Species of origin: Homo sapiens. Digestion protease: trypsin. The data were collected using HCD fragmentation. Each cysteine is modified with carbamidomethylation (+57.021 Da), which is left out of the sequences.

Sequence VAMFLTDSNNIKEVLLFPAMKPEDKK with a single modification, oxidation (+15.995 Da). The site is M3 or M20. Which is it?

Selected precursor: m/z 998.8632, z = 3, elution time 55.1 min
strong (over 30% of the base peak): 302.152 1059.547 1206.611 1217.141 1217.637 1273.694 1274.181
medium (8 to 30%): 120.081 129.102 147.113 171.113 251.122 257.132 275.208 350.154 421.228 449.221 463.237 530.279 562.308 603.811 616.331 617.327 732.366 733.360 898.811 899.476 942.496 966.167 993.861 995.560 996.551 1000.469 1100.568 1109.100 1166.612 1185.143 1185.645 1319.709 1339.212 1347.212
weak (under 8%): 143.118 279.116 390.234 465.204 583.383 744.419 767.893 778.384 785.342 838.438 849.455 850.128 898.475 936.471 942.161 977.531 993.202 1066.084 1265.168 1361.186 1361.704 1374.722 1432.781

Looking at b3 at 302.152, y9 at 1059.547 and y21(2+) at 1217.141, the match is with M20, not with M3. The peptide is VAMFLTDSNNIKEVLLFPAM[+15.9949]KPEDKK; the site is M20.

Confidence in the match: 0.99
Peak identities: [(120.081, "imm F"), (129.102, "y1-H2O"), (143.118, "a2"), (147.113, "y1"), (171.113, "b2"), (251.122, "internal-MF-CO"), (275.208, "y2"), (279.116, "internal-MF"), (302.152, "b3"), (350.154, "internal-AMF"), (390.234, "y3"), (421.228, "a4"), (449.221, "b4"), (463.237, "internal-AMFL"), (530.279, "y9(2+)"), (562.308, "b5"), (603.811, "y10(2+)"), (616.331, "y5"), (732.366, "b13(2+)"), (744.419, "y6"), (778.384, "b7"), (838.438, "b15(2+)"), (898.475, "y23(3+)"), (898.811, "y23(3+)+i"), (942.161, "y24(3+)"), (977.531, "precursor-CH4SO(3+)"), (1059.547, "y9"), (1109.100, "y19(2+)"), (1166.612, "y20(2+)"), (1185.143, "y21-CH4SO(2+)"), (1185.645, "y21-CH4SO(2+)+i"), (1206.611, "y10"), (1217.141, "y21(2+)"), (1217.637, "y21(2+)+i"), (1265.168, "y22-NH3(2+)"), (1273.694, "y22(2+)"), (1319.709, "y11"), (1347.212, "y23(2+)"), (1432.781, "y12")]